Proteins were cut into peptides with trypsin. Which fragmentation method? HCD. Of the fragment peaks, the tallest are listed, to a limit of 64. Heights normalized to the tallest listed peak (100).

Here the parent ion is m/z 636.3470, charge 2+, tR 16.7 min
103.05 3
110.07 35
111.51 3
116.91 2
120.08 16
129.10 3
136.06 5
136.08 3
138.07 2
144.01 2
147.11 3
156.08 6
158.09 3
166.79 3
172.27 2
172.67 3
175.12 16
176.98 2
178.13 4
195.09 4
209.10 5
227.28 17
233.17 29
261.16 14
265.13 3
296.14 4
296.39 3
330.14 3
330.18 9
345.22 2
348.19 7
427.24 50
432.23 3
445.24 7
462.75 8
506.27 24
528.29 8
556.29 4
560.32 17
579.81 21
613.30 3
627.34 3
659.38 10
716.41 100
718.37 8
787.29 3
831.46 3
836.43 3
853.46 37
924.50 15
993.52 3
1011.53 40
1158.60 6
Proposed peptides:
1) IFSAHGVSQAVR, probability 99%
Mods: none; Share of listed intensity explained: 84%; Backbone bonds with an ion: 9 of 11; Termini: one end was not made by the enzyme
Marked peaks: 716.41 -> y7, 427.24 -> y8^2, 1011.53 -> y10, 853.46 -> y8, 110.07 -> imm. H, 233.17 -> a2, 506.27 -> y10^2, 579.81 -> y11^2, 560.32 -> y5, 175.12 -> y1, 120.08 -> imm. F, 924.50 -> y9, 261.16 -> b2, 659.38 -> y6, 330.18 -> b3-H2O, 462.75 -> y9^2, 528.29 -> a5, 348.19 -> b3, 1158.60 -> y11, 209.10 -> int AH, 556.29 -> b5, 195.09 -> int HG, 296.14 -> int SAH, 158.09 -> y1-NH3, 613.30 -> b6, 627.34 -> p-H2O^2, 993.52 -> y10-H2O, 836.43 -> y8-NH3, 345.22 -> y3